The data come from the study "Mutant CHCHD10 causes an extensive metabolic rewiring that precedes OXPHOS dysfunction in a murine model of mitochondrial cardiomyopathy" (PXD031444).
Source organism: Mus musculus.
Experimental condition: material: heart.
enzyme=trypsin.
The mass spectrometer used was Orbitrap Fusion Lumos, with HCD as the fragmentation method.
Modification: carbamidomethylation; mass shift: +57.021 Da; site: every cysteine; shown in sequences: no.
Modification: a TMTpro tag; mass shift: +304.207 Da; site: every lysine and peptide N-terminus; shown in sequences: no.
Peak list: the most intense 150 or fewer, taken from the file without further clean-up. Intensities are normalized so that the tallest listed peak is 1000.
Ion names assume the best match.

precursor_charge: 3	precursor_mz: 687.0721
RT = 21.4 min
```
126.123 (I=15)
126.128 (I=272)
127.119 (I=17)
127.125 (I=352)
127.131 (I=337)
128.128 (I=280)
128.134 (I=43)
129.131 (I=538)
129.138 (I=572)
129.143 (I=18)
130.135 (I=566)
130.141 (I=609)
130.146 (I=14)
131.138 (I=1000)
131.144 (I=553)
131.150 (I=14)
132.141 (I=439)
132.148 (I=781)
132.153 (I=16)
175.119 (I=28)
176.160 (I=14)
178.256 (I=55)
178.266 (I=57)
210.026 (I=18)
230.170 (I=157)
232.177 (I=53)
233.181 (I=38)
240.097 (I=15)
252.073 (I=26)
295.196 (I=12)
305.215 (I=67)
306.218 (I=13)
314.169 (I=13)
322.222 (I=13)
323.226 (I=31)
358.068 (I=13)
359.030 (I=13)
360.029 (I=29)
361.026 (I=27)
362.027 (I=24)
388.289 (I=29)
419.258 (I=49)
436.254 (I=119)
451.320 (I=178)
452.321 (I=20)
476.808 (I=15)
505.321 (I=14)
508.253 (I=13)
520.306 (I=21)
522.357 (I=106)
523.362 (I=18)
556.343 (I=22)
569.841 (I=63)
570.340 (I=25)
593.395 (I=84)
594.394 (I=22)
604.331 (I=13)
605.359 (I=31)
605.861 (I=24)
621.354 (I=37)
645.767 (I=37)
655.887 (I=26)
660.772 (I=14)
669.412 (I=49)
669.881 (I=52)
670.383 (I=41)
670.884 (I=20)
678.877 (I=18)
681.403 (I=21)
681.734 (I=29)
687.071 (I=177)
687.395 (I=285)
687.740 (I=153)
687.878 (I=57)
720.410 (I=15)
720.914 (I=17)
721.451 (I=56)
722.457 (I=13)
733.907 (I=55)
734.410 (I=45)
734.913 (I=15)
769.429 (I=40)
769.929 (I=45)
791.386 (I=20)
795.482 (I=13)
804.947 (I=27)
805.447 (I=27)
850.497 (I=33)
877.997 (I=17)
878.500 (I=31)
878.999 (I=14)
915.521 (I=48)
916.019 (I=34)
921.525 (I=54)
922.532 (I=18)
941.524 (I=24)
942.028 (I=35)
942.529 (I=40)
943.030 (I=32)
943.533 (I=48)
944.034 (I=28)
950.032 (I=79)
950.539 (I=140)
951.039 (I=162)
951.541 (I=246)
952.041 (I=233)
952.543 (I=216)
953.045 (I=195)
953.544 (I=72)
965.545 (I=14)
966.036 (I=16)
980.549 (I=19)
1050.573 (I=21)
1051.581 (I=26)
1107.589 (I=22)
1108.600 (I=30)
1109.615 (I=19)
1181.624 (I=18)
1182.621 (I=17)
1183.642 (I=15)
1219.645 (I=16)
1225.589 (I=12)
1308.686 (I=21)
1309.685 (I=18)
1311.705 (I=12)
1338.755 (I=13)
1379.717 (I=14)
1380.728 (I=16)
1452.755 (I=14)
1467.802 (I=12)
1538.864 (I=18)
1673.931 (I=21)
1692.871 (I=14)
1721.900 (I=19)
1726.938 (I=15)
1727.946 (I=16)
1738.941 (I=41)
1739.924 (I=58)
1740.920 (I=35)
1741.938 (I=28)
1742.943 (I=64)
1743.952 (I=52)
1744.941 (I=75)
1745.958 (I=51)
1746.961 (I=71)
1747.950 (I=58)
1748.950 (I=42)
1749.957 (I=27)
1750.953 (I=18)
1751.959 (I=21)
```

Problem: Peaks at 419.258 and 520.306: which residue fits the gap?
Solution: The spacing comes out at 101.048. That corresponds to threonine (T), residue mass 101.048.

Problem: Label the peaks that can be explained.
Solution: y1 451.320 | y2 522.357 | y3 593.395 | y4 721.451 | y5 850.497 | y6 921.525 | y7 1050.573 | y8 1107.589 | b1 419.258 | b2 520.306 | b3^2 476.808 | b4^2 505.321 | b5^2 569.841 | b6^2 605.359 | b7 1338.755 | b7^2 669.881 | b8^2 733.907 | b9^2 769.429 | b10^2 804.947 | precursor^3 687.071 | whole tag 305.215 | reporter 126.123 | reporter 126.128 | reporter 127.119 | reporter 127.125 | reporter 127.131 | reporter 128.128 | reporter 128.134 | reporter 129.131 | reporter 129.138 | reporter 129.143 | reporter 130.135 | reporter 130.141 | reporter 130.146 | reporter 131.138 | reporter 131.144 | reporter 131.150 | reporter 132.141 | reporter 132.148 | reporter 132.153 | whole tag iso1 306.218 | y1 iso1 452.321 | y2 iso1 523.362 | b5^2 iso1 570.340 | y3 iso1 594.394 | b6^2 iso1 605.861 | b7^2 iso1 670.383 | b7^2 iso2 670.884 | y4 iso1 722.457 | b8^2 iso1 734.410 | b8^2 iso2 734.913 | b9^2 iso1 769.929 | b10^2 iso1 805.447 | y6 iso1 922.532 | y7 iso1 1051.581 | y8 iso1 1108.600

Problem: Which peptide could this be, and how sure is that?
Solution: NTKGEAEQAAK, 99%

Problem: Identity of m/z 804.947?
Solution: m/z: 804.947 | Ion: b10^2 | Description: the first 10 residues (NTKGEAEQAA), charge 2+

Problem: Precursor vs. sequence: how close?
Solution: The calculated m/z is 687.0703, so the error is +2.6 ppm.